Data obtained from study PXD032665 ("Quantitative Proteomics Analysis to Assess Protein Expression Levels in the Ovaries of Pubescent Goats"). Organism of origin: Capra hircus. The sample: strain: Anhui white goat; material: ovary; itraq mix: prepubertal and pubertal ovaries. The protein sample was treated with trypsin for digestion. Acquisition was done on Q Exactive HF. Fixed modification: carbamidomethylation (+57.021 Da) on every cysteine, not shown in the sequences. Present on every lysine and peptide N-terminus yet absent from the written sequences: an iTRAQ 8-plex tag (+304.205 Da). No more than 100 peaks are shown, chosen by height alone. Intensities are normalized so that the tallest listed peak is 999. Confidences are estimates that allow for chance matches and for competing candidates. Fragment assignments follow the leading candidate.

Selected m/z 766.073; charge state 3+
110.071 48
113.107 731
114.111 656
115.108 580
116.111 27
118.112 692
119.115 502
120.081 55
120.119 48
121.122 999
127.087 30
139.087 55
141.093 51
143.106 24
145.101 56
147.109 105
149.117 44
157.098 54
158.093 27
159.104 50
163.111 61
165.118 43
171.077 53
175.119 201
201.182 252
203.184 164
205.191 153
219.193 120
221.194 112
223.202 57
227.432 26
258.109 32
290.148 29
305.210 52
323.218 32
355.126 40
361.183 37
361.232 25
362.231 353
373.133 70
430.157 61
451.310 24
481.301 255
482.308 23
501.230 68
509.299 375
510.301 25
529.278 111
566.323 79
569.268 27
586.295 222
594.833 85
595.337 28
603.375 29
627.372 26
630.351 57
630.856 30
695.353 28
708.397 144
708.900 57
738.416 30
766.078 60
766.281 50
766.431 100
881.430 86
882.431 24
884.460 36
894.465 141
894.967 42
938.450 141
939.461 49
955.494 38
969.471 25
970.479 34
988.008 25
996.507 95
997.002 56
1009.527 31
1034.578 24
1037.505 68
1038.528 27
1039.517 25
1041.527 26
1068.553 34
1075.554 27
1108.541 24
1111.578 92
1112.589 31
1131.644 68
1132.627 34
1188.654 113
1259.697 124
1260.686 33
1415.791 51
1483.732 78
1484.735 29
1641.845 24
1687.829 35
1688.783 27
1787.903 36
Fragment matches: 175.119 y1 | 361.183 y3 | 529.278 y5 | 586.295 y6 | 1131.644 y8 | 566.323 y8^2 | 1188.654 y9 | 594.833 y9^2 | 1259.697 y10 | 630.351 y10^2 | 1415.791 y12 | 708.397 y12^2 | 1787.903 y16 | 894.465 y16^2 | 362.231 b1 | 509.299 b2 | 881.430 b6 | 938.450 b7 | 1037.505 b8 | 1108.541 b9 | 884.460 b13^2 | 158.093 y1-NH3 | 569.268 y6-NH3 | 988.008 b16-H2O^2 | 481.301 a2 | 1009.527 a8 | 766.078 parent^3 | 157.098 int(GV) | 171.077 int(P(+15.99)G) | 258.109 int(P(+15.99)GS) | 373.133 int(P(+15.99)GSD) | 430.157 int(P(+15.99)GSDG) | 603.375 int(GP(+15.99)K) | 305.210 intact tag | 113.107 reporter ion | 114.111 reporter ion | 115.108 reporter ion | 116.111 reporter ion | 118.112 reporter ion | 119.115 reporter ion | 120.119 reporter ion | 121.122 reporter ion | 482.308 a2 13C | 510.301 b2 13C | 595.337 y9^2 13C | 630.856 y10^2 13C | 708.900 y12^2 13C | 882.431 b6 13C | 894.967 y16^2 13C | 939.461 b7 13C
Possible identities:
1) GFP(+15.99)GSDGVAGP(+15.99)KGPAGER	70%
2) something else	30%
Measured neutral mass: 2295.197 Da